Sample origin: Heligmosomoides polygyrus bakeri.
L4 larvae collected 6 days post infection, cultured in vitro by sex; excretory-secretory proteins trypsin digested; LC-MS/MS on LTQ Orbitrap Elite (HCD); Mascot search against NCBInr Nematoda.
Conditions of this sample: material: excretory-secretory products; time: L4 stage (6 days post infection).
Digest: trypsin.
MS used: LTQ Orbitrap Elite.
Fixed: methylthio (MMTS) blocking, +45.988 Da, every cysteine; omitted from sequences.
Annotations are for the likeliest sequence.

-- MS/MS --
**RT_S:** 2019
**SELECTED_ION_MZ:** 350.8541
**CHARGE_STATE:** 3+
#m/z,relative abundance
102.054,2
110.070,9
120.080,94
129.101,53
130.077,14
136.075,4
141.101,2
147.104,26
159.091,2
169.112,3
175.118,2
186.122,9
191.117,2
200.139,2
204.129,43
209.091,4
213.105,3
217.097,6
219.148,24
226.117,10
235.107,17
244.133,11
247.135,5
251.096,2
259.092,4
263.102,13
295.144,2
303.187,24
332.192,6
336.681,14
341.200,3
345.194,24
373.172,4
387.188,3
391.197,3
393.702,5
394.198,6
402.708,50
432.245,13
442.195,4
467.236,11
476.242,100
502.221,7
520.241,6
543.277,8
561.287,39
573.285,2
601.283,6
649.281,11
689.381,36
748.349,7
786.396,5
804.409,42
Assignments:
102.054,imm(E)
120.080,imm(F)
129.101,y1-H2O
186.122,y2-H2O
219.148,a2
235.107,internal FD-CO
259.092,internal EE
263.102,internal FD
336.681,y6-NH3++
345.194,y6++
373.172,internal DKE
387.188,internal KEE
391.197,internal FDK
393.702,y7-H2O++
394.198,y7-NH3++
402.708,y7++
432.245,y4
467.236,y8-H2O++
476.242,y8++
520.241,internal FDKE
543.277,y5-H2O
561.287,y5
689.381,y6
748.349,b6
786.396,y7-H2O
804.409,y7
Best match: VFDKEEVGK
Match probability: 0.99
Modified residues: none; Calculated mass: 1049.5393 Da; Share of listed intensity explained: 74%; Cleavages seen: 6 of 8; Organism: Heligmosomoides polygyrus; Residues whose order the peaks leave open: V7-K9